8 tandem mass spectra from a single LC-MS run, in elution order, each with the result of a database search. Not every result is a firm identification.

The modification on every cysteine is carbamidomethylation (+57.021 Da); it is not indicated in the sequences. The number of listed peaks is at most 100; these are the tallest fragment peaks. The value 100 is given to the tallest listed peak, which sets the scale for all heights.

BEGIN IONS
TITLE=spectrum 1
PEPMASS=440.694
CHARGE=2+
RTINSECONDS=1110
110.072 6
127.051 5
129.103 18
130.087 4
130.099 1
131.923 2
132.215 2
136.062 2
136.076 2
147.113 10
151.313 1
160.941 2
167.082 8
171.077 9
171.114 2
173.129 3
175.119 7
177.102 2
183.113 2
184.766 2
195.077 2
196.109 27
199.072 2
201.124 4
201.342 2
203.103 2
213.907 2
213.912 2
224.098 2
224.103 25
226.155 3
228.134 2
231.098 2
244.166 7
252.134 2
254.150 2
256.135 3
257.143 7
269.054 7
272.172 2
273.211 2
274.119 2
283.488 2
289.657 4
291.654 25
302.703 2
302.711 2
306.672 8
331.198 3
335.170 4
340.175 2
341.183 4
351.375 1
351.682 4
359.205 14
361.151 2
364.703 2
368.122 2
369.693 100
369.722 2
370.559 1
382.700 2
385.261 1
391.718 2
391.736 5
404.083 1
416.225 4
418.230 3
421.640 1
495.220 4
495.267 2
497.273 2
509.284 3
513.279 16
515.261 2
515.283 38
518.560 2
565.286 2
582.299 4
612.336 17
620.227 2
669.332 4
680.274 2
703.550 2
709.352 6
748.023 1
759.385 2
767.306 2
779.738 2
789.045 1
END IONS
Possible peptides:
  TS[Phospho]PPSSPK: 95%
Calculated mass: 879.3739 Da
From protein: Choline-phosphate cytidylyltransferase B (PCYT1B, Q9Y5K3)
Protein positions: 345-352
Taxon: Homo sapiens
Peak annotations: {"y1-H2O+": 129.103, "y1-NH3+": 130.087, "y1+": 147.113, "b2-H3PO4+": 171.077, "y2-H2O+": 226.155, "y2+": 244.166, "b2+": 269.054, "y6++": 306.672, "y3+": 331.198, "y7-H3PO4++": 341.183, "y4+": 418.230, "y5-H2O+": 497.273, "y5+": 515.283, "y6+": 612.336}

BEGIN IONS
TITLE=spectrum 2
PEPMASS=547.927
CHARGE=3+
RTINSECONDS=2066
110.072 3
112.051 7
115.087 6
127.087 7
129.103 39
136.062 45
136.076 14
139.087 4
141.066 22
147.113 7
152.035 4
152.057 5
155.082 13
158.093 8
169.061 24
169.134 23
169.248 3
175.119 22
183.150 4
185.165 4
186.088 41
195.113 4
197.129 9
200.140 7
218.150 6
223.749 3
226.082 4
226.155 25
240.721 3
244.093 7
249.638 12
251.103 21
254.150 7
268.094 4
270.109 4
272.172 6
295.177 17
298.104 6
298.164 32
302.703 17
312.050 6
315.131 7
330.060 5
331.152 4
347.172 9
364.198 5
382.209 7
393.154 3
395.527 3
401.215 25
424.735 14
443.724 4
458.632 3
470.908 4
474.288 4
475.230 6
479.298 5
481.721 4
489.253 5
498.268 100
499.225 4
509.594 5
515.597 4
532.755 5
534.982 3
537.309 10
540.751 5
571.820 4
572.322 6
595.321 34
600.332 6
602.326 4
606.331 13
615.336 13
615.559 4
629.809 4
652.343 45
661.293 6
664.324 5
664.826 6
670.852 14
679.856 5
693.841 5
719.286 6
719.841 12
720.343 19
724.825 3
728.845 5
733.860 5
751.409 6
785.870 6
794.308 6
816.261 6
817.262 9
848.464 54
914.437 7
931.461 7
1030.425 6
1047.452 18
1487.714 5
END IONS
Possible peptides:
  ANESS[Phospho]PKPVGPPPER: 98%
Calculated mass: 1640.7560 Da
From protein: Allograft inflammatory factor 1-like (AIF1L, Q9BQI0)
Protein positions: 130-144
Taxon: Homo sapiens
Peak annotations: {"int. GP-CO": 127.087, "int. GP": 155.082, "a2+": 158.093, "b2-NH3+": 169.061, "int. PV-CO": 169.134, "y1+": 175.119, "b2+": 186.088, "int. PP": 195.113, "int. PV": 197.129, "int. NE-H2O": 226.082, "int. PK": 226.155, "int. NE": 244.093, "y4++": 249.638, "int. PVG": 254.150, "b3-NH3+": 298.104, "y5++": 298.164, "b3+": 315.131, "int. S[Phospho]PK": 393.154, "y3+": 401.215, "y8++": 424.735, "int. PKPVG": 479.298, "y4+": 498.268, "y10++": 537.309, "y11-H3PO4++": 571.820, "y5+": 595.321, "y12-H3PO4++": 615.336, "y6+": 652.343, "b13-NH3++": 661.293, "y12++": 664.324, "y12++ isotope": 664.826, "y13-H3PO4++": 679.856, "y13-H2O++": 719.841, "y13-H2O++ isotope": 720.343, "y13++": 728.845, "y7+": 751.409, "y14++": 785.870, "b7+": 794.308, "y8+": 848.464, "b10-NH3+": 1030.425, "b10+": 1047.452}

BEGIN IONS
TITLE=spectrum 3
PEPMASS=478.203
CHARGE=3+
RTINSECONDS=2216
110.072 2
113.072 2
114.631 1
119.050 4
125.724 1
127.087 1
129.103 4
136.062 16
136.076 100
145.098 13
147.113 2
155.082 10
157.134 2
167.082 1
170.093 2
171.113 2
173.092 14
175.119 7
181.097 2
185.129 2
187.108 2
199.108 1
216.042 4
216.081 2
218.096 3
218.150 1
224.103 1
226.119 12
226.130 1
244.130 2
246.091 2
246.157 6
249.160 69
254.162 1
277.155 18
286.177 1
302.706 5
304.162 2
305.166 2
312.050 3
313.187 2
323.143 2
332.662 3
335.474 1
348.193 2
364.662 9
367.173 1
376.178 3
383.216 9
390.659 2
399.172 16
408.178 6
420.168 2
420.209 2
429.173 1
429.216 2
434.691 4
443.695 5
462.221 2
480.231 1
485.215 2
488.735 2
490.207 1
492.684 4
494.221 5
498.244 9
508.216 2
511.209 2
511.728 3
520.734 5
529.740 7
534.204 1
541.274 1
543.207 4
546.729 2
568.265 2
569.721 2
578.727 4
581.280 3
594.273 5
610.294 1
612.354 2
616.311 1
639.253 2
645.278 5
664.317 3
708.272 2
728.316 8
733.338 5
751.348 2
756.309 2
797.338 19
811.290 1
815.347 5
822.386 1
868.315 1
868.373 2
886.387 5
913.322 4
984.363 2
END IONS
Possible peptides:
  YLATAST[Phospho]M[Oxidation]DHAR: 95%
Calculated mass: 1431.5854 Da
From protein: Myelin basic protein (MBP, P02686)
Protein positions: 148-159
Taxon: Homo sapiens
Peak annotations: {"imm. H": 110.072, "imm. Y": 136.076, "int. AT-CO": 145.098, "int. AT-H2O": 155.082, "int. LA-CO": 157.134, "int. AT": 173.092, "y1+": 175.119, "int. LA": 185.129, "int. ATA-H2O": 226.119, "int. ATA": 244.130, "y2+": 246.157, "a2+": 249.160, "b2+": 277.155, "int. LAT": 286.177, "y5++": 323.143, "b3+": 348.193, "y6-H3PO4++": 364.662, "y3+": 383.216, "y7-H3PO4++": 408.178, "y8-H3PO4++": 443.695, "y4-H2O+": 480.231, "y8++": 492.684, "y9-H3PO4++": 494.221, "y4+": 498.244, "y9-CH4SO++": 511.209, "y10-H3PO4++": 529.740, "y9-H2O++": 534.204, "y9++": 543.207, "y10-CH4SO++": 546.729, "y10-H2O++": 569.721, "y10++": 578.727, "y5-CH4SO+": 581.280, "y5+": 645.278, "y6-H3PO4+": 728.316, "y7-H3PO4+": 815.347, "y8-H3PO4+": 886.387, "y7+": 913.322, "y8+": 984.363}

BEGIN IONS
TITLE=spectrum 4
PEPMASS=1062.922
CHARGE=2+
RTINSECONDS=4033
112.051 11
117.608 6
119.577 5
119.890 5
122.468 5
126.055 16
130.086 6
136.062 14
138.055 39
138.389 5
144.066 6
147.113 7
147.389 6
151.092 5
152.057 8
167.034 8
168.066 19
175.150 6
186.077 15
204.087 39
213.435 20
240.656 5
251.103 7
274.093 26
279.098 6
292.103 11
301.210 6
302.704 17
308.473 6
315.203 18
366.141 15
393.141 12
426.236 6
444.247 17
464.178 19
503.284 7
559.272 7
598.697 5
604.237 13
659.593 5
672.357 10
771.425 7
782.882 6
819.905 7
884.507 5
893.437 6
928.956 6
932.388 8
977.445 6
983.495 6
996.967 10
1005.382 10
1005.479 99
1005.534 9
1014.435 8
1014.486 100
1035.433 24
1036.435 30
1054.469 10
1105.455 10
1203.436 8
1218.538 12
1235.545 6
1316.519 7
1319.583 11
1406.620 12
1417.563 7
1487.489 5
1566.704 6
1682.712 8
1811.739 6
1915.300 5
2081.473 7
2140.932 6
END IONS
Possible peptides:
  DYNAS[Phospho]ASTISPPSSM[Oxidation]EEDK: 40%
  DYNASAS[Phospho]TISPPSSM[Oxidation]EEDK: 20%
  DYNASAST[Phospho]ISPPSSM[Oxidation]EEDK: 15%
  DYNASASTIS[Phospho]PPSSM[Oxidation]EEDK: 10%
The peaks do not settle the modification site.
From protein: Microtubule-associated protein 1B (MAP1B, P46821)
Protein positions: 1199-1217
Taxon: Homo sapiens
Peak annotations under the best match: {"y1-NH3+": 130.086, "y1+": 147.113, "a2+": 251.103, "b2+": 279.098, "b3+": 393.141, "b4+": 464.178, "b6-H3PO4+": 604.237, "y9+": 1035.433, "y9+ isotope": 1036.435, "y11+": 1235.545}

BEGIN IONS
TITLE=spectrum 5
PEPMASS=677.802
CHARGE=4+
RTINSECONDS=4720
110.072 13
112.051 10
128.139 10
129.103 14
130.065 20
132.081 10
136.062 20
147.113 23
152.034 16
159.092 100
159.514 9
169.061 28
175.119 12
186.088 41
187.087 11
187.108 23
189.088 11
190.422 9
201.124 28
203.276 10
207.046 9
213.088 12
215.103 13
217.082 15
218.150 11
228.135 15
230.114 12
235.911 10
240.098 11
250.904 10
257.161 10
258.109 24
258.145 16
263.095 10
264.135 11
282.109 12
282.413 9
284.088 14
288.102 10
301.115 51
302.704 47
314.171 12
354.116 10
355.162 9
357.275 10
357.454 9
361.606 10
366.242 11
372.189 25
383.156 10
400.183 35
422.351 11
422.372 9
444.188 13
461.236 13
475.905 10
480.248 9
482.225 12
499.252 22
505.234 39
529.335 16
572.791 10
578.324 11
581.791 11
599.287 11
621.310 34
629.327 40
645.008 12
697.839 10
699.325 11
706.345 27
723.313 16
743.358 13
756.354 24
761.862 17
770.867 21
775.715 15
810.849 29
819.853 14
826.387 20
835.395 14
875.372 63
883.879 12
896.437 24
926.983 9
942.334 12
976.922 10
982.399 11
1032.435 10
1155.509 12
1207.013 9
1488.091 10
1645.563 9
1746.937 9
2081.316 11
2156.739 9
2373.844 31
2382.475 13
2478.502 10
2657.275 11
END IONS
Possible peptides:
  GQDVVQEWQETS[Phospho]PTREEPAGEQK: 75%
  GQDVVQEWQET[Phospho]SPTREEPAGEQK: 20%
The peaks do not settle the modification site.
From protein: Microtubule-associated protein 1A (MAP1A, P78559)
Protein positions: 1643-1665
Taxon: Homo sapiens
Peak annotations under the best match: {"y1-H2O+": 129.103, "y1+": 147.113, "imm. W": 159.092, "b2-NH3+": 169.061, "b2+": 186.088, "int. AGE-H2O": 240.098, "y2-H2O+": 257.161, "int. AGE": 258.109, "y2-NH3+": 258.145, "b3-NH3+": 284.088, "b3+": 301.115, "int. DVV": 314.171, "int. EPAG": 355.162, "a4+": 372.189, "b4-NH3+": 383.156, "b4+": 400.183, "int. QEW": 444.188, "y4+": 461.236, "b5-NH3+": 482.225, "b5+": 499.252, "y11++": 621.310, "y6+": 629.327, "y13-H3PO4++": 706.345, "b7+": 756.354, "y14-H3PO4++": 770.867, "y14-H2O++": 810.849, "y14++": 819.853, "y15-NH3++": 875.372, "y15++": 883.879, "y16++": 976.922, "y17-H2O++": 1032.435}

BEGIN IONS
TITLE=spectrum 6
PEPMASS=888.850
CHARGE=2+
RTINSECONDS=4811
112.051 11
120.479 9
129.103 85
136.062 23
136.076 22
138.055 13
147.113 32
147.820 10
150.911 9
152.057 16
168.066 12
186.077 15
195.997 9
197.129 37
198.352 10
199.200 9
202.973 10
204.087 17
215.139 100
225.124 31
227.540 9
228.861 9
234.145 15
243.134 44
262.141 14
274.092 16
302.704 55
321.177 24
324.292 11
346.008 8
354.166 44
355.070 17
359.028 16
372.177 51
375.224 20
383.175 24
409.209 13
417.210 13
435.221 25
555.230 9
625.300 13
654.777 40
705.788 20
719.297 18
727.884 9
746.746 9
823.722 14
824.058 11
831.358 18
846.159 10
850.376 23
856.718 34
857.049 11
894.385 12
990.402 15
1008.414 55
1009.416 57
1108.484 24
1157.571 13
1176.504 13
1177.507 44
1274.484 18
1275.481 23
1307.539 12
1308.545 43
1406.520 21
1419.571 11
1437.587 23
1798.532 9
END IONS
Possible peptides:
  EIEMS[Phospho]VDDDDINSSK: 99%
Calculated mass: 1775.6809 Da
From protein: Anillin (ANLN, Q9NQW6)
Protein positions: 549-563
Taxon: Homo sapiens
Peak annotations: {"y1-H2O+": 129.103, "y1+": 147.113, "a2+": 215.139, "b2-H2O+": 225.124, "y2+": 234.145, "b2+": 243.134, "y3+": 321.177, "b3-H2O+": 354.166, "b3+": 372.177, "y4-H2O+": 417.210, "y4+": 435.221, "y9-H2O+": 990.402, "y9+": 1008.414, "y9+ isotope": 1009.416, "y11-H3PO4+": 1176.504, "y11+": 1274.484, "y11+ isotope": 1275.481, "y12-H3PO4+": 1307.539}

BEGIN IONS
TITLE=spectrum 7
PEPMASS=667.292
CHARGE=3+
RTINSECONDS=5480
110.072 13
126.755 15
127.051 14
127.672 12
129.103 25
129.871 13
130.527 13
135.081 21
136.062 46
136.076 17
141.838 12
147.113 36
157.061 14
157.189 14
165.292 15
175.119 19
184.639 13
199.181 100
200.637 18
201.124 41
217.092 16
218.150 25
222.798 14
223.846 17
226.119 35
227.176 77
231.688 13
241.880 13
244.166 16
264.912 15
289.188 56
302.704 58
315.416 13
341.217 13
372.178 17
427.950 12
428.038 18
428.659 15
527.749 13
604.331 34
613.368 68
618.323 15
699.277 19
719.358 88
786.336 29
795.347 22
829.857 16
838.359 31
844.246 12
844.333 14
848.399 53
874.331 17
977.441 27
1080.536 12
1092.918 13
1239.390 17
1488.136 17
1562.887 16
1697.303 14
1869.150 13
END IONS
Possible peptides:
  LLS[Phospho]PQMSGEEEDSDLAAK: 55%
  LLSPQMS[Phospho]GEEEDSDLAAK: 30%
The peaks do not settle the modification site.
From protein: Huntingtin (HTT, P42858)
Protein positions: 1868-1885
Taxon: Homo sapiens
Peak annotations under the best match: {"y1-H2O+": 129.103, "y1+": 147.113, "a2+": 199.181, "y2-NH3+": 201.124, "y2+": 218.150, "int. PQ": 226.119, "b2+": 227.176, "y3+": 289.188, "y6+": 604.331, "y7+": 719.358, "y16-H3PO4++": 838.359, "y8+": 848.399, "y9+": 977.441}

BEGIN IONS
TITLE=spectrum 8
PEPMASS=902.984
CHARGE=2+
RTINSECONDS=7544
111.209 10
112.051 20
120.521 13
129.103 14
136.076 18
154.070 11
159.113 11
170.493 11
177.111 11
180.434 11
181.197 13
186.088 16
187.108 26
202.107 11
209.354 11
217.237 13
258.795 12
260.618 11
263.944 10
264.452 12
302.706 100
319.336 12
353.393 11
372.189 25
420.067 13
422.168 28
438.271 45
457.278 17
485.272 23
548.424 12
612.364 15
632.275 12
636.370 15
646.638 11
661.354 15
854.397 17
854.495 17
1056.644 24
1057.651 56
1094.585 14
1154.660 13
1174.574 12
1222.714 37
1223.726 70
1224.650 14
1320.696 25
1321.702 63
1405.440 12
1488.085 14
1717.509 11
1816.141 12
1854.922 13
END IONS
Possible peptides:
  SVGQLPS[Phospho]PPLLPTPPPK: 90%
Calculated mass: 1803.9536 Da
From protein: Phosphatase and actin regulator 3 (PHACTR3, Q96KR7)
Protein positions: 224-240
Taxon: Homo sapiens
Peak annotations: {"y1-H2O+": 129.103, "a2+": 159.113, "b2+": 187.108, "b4+": 372.189, "y4+": 438.271, "a5+": 457.278, "b5+": 485.272, "y6+": 636.370, "y10+": 1056.644, "y12-H3PO4+": 1222.714, "y12+": 1320.696}

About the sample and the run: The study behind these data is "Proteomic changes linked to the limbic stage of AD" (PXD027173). The sample under study is from Homo sapiens. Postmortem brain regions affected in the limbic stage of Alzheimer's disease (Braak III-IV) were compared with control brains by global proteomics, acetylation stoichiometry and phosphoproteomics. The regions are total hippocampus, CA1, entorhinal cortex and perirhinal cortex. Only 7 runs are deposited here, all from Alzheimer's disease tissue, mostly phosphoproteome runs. Sample details: material: brain tissue, hippocampal formation; clinical group: Alzheimer's disease (Braak stage III-IV); extract: Fe(III)-IMAC phosphopeptide enrichment. enzyme=trypsin. Acquired on Q Exactive HF with HCD.